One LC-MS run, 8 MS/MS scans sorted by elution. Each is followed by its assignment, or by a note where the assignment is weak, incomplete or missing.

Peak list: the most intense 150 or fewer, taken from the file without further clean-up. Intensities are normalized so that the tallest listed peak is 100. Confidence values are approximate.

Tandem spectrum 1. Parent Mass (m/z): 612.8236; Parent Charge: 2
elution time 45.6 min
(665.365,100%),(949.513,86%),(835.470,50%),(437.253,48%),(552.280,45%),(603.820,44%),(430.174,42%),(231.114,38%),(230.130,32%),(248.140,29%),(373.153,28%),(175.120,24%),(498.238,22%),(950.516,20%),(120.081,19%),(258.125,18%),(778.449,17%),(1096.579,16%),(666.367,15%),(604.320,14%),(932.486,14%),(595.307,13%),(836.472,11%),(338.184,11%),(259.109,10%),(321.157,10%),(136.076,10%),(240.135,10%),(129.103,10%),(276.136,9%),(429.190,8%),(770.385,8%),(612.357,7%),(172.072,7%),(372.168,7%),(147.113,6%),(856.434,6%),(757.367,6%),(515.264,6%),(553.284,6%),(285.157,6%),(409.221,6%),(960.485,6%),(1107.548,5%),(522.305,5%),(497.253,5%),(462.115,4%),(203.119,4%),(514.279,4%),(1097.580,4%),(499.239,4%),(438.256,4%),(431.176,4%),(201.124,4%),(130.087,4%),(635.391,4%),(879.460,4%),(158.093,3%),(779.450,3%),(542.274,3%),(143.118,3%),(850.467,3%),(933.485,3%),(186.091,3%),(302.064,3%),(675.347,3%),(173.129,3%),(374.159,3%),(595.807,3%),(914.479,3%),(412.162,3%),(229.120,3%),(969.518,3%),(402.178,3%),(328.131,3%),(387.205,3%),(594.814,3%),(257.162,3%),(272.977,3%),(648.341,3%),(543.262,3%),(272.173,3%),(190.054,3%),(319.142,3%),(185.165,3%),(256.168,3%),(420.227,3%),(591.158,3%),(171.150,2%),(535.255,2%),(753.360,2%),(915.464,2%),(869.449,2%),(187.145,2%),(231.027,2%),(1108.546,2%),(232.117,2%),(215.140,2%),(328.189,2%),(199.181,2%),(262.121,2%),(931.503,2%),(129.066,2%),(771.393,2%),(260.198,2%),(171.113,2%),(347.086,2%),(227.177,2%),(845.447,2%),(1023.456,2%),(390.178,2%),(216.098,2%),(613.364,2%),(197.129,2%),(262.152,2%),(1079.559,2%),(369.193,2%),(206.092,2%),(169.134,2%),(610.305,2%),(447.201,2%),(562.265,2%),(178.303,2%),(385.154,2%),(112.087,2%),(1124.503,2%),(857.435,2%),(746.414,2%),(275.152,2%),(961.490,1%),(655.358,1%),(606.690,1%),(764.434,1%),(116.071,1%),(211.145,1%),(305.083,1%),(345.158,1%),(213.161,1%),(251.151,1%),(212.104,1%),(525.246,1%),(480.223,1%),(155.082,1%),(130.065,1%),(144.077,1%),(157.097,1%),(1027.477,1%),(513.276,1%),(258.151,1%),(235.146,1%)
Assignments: nothing assigned
ID: none found

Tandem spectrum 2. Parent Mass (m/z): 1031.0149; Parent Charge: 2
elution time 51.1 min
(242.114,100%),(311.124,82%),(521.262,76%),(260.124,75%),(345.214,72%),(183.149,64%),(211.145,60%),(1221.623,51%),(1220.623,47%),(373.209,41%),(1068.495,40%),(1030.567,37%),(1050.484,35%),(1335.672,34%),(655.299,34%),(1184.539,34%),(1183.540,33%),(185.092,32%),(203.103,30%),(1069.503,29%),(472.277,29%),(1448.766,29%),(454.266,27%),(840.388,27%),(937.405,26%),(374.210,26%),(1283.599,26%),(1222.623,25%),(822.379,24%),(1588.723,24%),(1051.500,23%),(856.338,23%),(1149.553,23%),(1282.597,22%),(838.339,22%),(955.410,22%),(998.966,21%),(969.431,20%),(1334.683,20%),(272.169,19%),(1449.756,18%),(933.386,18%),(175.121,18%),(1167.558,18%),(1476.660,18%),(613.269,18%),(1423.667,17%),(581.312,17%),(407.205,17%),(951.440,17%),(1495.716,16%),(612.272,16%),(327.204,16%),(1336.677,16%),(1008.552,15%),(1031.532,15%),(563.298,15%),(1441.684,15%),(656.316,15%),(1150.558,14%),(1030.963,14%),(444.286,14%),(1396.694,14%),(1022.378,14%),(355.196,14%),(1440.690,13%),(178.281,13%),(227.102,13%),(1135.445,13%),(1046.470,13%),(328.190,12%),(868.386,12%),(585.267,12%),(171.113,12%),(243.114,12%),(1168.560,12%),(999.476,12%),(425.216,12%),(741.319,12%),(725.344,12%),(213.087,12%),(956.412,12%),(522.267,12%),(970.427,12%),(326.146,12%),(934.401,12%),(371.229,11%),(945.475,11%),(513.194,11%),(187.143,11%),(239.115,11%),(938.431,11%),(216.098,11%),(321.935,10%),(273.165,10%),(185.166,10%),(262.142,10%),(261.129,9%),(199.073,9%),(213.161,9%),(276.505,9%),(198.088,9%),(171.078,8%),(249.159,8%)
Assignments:
- y1 +R, 175.121
- y9, 1008.552
- y11 +PD, 1220.623
- y12 +D, 1335.672
- y13 +I, 1448.766
- b2 +DP, 213.087
- b5 +EGN, 513.194
- b6 +V, 612.272
- b7 +I, 725.344
- b8 +D, 840.388
- b8-H2O, 822.379
- a2, 185.092
- y11 isotope, 1221.623
- y11 2nd isotope, 1222.623
- y12 isotope, 1336.677
ID: DPEGNVIDPDSTGAIQLYR selected as M+1 (possible)

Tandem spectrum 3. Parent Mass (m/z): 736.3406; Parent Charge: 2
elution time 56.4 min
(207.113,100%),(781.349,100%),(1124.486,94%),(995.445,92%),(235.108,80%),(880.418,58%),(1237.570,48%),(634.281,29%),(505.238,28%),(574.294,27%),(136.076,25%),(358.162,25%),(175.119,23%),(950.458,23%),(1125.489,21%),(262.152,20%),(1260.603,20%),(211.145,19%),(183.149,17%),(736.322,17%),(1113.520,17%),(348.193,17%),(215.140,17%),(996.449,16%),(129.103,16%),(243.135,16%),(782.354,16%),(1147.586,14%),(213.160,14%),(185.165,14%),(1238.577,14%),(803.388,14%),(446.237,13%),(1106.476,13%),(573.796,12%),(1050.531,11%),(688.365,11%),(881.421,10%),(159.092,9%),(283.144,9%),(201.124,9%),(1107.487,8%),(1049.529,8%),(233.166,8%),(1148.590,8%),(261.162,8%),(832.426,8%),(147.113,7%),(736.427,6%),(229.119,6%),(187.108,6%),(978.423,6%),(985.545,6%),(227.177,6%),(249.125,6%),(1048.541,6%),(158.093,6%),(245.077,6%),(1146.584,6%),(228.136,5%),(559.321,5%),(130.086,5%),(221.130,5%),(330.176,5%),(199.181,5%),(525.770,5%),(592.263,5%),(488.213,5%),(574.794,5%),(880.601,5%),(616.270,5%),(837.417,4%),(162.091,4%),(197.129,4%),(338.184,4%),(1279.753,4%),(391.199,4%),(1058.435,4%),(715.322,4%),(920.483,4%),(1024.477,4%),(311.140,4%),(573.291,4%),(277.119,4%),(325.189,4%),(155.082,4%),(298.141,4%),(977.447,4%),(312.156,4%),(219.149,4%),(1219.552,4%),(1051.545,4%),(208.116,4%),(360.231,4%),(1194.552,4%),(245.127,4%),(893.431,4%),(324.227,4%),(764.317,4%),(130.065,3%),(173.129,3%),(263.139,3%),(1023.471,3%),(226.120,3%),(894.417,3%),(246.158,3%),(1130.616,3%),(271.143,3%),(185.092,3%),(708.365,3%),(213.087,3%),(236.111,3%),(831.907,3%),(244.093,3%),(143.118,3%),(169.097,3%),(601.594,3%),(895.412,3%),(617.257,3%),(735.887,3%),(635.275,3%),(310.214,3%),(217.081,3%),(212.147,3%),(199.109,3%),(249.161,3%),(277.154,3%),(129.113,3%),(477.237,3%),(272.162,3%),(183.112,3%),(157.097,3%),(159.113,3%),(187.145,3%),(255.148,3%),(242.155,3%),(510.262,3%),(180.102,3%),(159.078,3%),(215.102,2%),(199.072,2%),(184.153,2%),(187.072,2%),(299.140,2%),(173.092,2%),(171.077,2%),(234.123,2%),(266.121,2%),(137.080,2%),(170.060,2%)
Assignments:
- y1 +R, 175.119
- y2 +S, 262.152
- y3 +E, 391.199
- y4 +N, 505.238
- y5 +Q[Deamidated], 634.281
- y6 +F, 781.349
- y7 +V, 880.418
- y8 +D, 995.445
- y9 +E, 1124.486
- y10 +L, 1237.570
- b2 +SF, 235.108
- b3 +L, 348.193
- b4 +E, 477.237
- b5 +D, 592.263
- y1-NH3, 158.093
- y2-NH3, 245.127
- y4-NH3, 488.213
- y5-H2O, 616.270
- y5-NH3, 617.257
- y6-NH3, 764.317
- y8-NH3, 978.423
- y9-H2O, 1106.476
- y10-H2O, 1219.552
- a2, 207.113
- internal-DV-CO, 187.108
- internal-ES-H2O, 199.072
- internal-DV, 215.102
- internal-LE-CO, 215.140
- internal-ES, 217.081
- internal-FL-CO, 233.166
- internal-LE, 243.135
- internal-Q[Deamidated]N, 244.093
- internal-ED, 245.077
- internal-FQ[Deamidated]-CO, 249.125
- internal-FL, 261.162
- internal-FQ[Deamidated], 277.119
- internal-LED, 358.162
- imm R, 129.113
- a2 isotope, 208.116
- b2 isotope, 236.111
- y6 isotope, 782.354
- y7 isotope, 881.421
- y8 isotope, 996.449
- y9-H2O isotope, 1107.487
- y9 isotope, 1125.489
- y10 isotope, 1238.577
ID: SFLEDVFQ[Deamidated]NESR (confident)
Order taken from the database: S1-F2

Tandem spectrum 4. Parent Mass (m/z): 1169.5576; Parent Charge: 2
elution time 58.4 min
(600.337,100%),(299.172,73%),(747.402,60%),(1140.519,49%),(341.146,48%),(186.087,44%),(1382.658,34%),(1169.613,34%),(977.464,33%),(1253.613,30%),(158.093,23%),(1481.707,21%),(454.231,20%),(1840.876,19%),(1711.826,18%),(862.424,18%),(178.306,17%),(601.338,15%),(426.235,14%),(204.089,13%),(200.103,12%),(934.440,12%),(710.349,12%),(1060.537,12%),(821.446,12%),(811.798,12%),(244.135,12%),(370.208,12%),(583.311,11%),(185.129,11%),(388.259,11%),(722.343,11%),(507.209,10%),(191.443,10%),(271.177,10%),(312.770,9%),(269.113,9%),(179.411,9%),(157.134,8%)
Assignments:
- y3 +QIK, 388.259
- y5 +PD, 600.337
- y6 +F, 747.402
- y7 +D, 862.424
- y8 +N[Deamidated], 977.464
- y9 +Y, 1140.519
- y10 +L, 1253.613
- y11 +E, 1382.658
- y12 +V, 1481.707
- y14 +TE, 1711.826
- y15 +E, 1840.876
- b2 +NA, 186.087
- b3 +L, 299.172
- b4 +A, 370.208
- y5-NH3, 583.311
- b7-H2O, 710.349
- a2, 158.093
- a3, 271.177
- internal-AL-CO, 157.134
- internal-AL, 185.129
- internal-AQ, 200.103
- internal-PDQ, 341.146
- internal-PDQI, 454.231
- internal-LYN[Deamidated]D, 507.209
- y5 isotope, 601.338
ID: NALAQETEVELYN[Deamidated]DFPDQIK (confident)
Order taken from the database: N1-A2, T7-E8, P16-D17, Q18-K20

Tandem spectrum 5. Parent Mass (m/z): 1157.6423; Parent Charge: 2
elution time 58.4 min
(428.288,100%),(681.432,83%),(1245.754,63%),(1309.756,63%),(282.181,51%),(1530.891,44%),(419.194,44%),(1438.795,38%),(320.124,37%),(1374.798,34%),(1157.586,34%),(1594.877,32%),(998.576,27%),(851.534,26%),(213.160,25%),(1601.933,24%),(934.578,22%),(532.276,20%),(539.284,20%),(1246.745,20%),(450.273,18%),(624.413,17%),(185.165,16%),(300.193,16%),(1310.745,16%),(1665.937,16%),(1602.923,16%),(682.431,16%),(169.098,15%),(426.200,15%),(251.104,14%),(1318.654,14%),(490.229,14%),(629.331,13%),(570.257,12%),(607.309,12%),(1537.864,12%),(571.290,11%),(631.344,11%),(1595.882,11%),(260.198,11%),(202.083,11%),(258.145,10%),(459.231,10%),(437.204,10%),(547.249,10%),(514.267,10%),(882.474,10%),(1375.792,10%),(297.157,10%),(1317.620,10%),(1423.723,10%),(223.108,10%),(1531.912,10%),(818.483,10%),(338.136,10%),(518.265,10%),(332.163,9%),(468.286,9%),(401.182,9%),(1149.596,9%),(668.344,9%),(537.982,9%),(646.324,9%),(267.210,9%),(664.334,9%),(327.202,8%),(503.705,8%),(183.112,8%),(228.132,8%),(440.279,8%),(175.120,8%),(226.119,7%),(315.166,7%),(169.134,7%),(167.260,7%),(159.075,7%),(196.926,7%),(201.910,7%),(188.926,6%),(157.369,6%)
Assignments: nothing assigned
ID: none found

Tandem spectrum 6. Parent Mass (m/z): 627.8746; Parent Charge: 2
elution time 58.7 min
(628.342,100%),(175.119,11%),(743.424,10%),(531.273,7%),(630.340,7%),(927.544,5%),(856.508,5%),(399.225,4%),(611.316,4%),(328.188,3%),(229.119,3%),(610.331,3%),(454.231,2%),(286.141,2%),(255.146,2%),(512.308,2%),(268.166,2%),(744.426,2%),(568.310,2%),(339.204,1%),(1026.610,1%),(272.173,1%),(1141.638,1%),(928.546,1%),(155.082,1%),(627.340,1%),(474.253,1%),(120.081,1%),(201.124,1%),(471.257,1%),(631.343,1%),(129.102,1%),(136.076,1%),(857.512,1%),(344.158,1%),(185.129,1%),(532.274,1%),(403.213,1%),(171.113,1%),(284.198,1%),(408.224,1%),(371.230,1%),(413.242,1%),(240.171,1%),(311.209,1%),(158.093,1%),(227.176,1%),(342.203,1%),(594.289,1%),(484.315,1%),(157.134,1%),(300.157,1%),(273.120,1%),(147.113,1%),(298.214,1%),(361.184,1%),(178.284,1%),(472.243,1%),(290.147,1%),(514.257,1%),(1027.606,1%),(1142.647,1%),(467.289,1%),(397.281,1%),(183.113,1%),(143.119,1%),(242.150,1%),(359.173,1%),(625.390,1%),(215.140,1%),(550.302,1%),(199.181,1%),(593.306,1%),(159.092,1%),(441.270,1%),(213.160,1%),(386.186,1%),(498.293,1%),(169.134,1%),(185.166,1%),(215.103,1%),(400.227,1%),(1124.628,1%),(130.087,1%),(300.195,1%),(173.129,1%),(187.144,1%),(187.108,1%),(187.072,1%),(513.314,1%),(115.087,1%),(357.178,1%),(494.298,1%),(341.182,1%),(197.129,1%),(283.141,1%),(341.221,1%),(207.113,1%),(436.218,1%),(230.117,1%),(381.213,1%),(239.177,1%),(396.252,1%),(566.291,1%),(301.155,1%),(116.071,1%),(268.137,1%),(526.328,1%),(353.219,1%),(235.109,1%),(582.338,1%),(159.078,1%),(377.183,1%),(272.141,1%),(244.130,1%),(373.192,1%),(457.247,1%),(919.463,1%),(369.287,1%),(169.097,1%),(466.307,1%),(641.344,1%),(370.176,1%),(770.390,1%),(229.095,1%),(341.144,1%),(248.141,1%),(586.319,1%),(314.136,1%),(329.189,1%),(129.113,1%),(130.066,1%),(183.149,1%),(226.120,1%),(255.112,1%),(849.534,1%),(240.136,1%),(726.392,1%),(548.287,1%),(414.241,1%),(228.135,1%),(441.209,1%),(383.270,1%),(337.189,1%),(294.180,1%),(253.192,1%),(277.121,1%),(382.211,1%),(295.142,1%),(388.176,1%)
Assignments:
- y1 +R, 175.119
- y2 +P, 272.173
- y3 +M, 403.213
- y4 +A, 474.253
- y5 +G, 531.273
- y6 +V, 630.340
- y7 +L, 743.424
- y8 +I, 856.508
- y10 +AV, 1026.610
- y11 +D, 1141.638
- b2 +ID, 229.119
- b3 +A, 300.157
- b4 +V, 399.225
- b5 +I, 512.308
- b6 +L, 625.390
- y1-NH3, 158.093
- y2-NH3, 255.146
- y3-NH3, 386.186
- y7-NH3, 726.392
- b4-H2O, 381.213
- b5-H2O, 494.298
- a2, 201.124
- a4, 371.230
- a5, 484.315
- internal-AV-CO, 143.119
- internal-DA-CO, 159.078
- internal-AV, 171.113
- internal-VI-CO, 185.166
- internal-DA, 187.072
- internal-IL-CO, 199.181
- internal-VI, 213.160
- internal-IL, 227.176
- internal-VGA, 228.135
- internal-AVI, 284.198
- internal-DAV, 286.141
- internal-LVGA, 341.221
- internal-VGAM, 359.173
- internal-AVIL, 397.281
- imm R, 129.113
- b4 isotope, 400.227
- b5 isotope, 513.314
- y5 isotope, 532.274
- y6 isotope, 631.343
- y7 isotope, 744.426
- y8 isotope, 857.512
- y10 isotope, 1027.606
- y11 isotope, 1142.647
ID: IDAVILVGAMPR (probable)
Cleavage: one end was not made by the enzyme; Order taken from the database: none

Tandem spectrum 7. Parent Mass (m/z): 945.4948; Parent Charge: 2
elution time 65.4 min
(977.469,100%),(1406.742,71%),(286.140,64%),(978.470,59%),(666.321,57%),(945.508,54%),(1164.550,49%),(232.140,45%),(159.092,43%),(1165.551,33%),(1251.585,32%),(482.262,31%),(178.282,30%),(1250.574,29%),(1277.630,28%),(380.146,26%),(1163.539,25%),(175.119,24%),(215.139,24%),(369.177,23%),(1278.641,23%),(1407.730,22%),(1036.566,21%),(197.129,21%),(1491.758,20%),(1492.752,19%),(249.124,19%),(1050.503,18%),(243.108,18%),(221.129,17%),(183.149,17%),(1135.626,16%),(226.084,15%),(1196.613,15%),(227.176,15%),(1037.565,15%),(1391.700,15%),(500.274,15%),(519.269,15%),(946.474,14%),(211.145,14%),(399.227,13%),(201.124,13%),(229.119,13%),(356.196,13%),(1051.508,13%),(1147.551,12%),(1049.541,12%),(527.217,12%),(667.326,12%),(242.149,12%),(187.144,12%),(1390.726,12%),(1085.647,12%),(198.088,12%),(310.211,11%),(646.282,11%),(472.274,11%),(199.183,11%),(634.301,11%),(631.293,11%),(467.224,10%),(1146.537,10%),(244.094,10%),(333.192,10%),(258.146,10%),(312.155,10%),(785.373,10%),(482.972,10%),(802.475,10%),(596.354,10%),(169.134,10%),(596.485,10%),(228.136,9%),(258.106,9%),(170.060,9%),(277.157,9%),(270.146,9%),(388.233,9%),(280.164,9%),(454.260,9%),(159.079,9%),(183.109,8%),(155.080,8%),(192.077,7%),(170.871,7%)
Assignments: nothing assigned
ID: no reliable match

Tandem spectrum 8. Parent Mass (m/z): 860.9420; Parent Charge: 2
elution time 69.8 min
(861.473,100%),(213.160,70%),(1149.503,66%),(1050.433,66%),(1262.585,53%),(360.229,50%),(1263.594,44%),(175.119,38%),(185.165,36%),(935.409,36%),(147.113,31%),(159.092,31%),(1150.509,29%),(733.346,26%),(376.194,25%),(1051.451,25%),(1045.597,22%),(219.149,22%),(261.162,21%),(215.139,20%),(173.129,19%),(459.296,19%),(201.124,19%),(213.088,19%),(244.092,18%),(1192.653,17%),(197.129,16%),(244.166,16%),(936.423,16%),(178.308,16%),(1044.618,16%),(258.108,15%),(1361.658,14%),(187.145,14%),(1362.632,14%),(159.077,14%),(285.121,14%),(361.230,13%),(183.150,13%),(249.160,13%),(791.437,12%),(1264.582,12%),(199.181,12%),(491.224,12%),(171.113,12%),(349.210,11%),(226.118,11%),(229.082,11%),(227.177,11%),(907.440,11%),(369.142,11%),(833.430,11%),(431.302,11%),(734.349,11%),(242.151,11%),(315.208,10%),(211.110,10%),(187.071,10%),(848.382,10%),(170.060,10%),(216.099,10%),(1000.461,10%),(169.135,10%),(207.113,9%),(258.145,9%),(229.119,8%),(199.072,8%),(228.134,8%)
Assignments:
- y1 +R, 175.119
- y3 +NS, 376.194
- y4 +D, 491.224
- y6 +VE[Methyl], 733.346
- y7 +D, 848.382
- y8 +S, 935.409
- y9 +D, 1050.433
- y10 +V, 1149.503
- y11 +L, 1262.585
- y12 +V, 1361.658
- b2 +VL, 213.160
- b3 +F, 360.229
- b4 +V, 459.296
- a2, 185.165
- a4, 431.302
- internal-LF, 261.162
- b3 isotope, 361.230
- y6 isotope, 734.349
- y10 isotope, 1150.509
- y11 isotope, 1263.594
ID: VLFVLVDSDVE[Methyl]DNSR (likely); or VLFVLVDSDVED[Methyl]NSR (unlikely)

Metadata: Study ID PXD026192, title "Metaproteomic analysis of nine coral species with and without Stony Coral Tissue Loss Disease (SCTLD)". Coral skeleton with tissue was lysed in 5% SDS by brushing and tip sonication, then reduced (DTT), alkylated (CAA) and trypsin-digested on micro S-traps; label-free bottom-up LC-MS/MS on an Orbitrap Fusion Lumos. The sample: organism: Pseudodiploria clivosa; material: coral nubbin (tissue with skeleton). Enzymatic digestion was performed using trypsin. For these measurements the instrument was Orbitrap Fusion Lumos.